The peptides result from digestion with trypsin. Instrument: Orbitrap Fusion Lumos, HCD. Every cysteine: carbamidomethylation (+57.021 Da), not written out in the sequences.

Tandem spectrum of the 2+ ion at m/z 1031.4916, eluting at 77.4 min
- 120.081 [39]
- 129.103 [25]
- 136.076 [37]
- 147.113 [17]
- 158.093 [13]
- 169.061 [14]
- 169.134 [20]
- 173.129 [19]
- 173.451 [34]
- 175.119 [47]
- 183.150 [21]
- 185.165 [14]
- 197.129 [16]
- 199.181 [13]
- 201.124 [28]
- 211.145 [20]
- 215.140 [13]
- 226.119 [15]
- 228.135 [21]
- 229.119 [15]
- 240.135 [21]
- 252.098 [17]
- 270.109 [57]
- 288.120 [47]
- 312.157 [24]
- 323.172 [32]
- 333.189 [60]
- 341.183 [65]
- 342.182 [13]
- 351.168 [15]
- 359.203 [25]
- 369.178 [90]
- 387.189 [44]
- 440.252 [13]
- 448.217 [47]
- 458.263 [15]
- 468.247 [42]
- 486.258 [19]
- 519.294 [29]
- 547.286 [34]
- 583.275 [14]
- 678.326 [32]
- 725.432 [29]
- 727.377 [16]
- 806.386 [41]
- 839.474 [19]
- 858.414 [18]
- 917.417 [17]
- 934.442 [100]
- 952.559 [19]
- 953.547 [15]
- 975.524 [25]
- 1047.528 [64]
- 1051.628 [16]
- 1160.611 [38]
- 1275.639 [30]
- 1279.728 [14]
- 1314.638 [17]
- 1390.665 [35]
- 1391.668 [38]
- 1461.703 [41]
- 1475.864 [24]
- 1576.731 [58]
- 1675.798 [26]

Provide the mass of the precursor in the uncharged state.
Using (m/z − 1.00728) × 2, the mass is 2060.969 Da.

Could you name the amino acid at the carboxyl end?
R, that is, arginine.

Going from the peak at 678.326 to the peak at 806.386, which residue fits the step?
With a residue mass of 128.059, glutamine (Q) matches the gap of 128.060.

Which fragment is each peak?
y1 (175.12) | y3 (333.19) | y4 (448.22) | y5 (547.29) | y6 (678.33) | y7 (806.39) | y8 (934.44) | y9 (1047.53) | y10 (1160.61) | y11 (1275.64) | y12 (1390.67) | y13 (1461.70) | y14 (1576.73) | y15 (1675.80) | b3 (288.12) | b4 (387.19) | b5 (486.26) | y1-NH3 (158.09) | y8-NH3 (917.42) | b2-H2O (169.06) | b3-H2O (270.11) | b4-H2O (369.18) | b5-H2O (468.25) | b6-H2O (583.28) | a5 (458.26) | internal TV-CO (173.13) | internal TV (201.12) | internal DL (229.12) | y12 13C (1391.67)

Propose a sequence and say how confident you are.
EGTVVDADDLIQQMVDSAR
Match probability: 0.99

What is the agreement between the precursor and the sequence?
From the calculated m/z, 1031.4915, an error of +0.1 ppm follows.

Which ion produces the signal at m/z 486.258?
The ion b5 gives the peak at m/z 486.258; it corresponds to the first 5 residues (EGTVV), charge 1+.